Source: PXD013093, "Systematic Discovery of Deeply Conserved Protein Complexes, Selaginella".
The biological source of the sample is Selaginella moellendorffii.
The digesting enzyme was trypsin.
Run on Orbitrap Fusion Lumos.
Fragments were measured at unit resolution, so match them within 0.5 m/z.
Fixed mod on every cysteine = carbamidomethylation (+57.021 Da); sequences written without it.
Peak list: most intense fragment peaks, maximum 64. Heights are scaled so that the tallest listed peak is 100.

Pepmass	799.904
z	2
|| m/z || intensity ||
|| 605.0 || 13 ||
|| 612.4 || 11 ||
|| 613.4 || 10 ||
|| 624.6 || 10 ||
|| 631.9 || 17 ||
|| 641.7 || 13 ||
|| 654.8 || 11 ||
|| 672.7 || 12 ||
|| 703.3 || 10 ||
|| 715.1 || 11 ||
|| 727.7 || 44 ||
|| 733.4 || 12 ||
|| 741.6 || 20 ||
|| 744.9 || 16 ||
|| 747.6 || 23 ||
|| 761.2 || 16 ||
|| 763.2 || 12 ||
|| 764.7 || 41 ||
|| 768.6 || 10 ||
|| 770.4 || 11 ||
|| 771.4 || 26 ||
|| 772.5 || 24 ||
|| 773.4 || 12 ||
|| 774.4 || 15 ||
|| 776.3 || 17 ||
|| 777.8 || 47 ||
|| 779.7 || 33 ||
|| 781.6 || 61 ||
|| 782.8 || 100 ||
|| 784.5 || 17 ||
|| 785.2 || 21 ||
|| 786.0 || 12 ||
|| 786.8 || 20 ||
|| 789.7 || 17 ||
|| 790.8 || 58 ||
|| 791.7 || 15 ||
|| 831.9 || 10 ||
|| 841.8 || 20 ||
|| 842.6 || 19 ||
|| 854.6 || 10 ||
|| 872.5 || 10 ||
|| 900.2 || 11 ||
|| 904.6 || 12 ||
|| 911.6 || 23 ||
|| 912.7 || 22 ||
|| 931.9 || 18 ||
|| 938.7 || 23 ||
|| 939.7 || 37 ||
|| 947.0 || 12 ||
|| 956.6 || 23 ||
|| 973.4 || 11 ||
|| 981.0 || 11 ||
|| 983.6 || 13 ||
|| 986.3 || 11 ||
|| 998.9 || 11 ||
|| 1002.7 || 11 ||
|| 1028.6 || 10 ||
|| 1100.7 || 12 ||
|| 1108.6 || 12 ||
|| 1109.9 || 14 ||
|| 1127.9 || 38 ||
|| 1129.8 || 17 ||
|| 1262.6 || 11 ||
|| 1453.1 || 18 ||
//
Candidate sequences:
1. GGDLEGSAANPLELQK - 90%
PTMs: none
Elemental formula: C67H111N19O26
Theoretical neutral mass: 1597.7948 Da
Matched intensity: 16%
Bond coverage: 4 of 15
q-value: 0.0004
Ions assigned: y6 (727.7); precursor-H2O++ (790.8); y7 (841.8); b10-H2O (854.6); b10 (872.5); y8 (912.7); y11 (1127.9)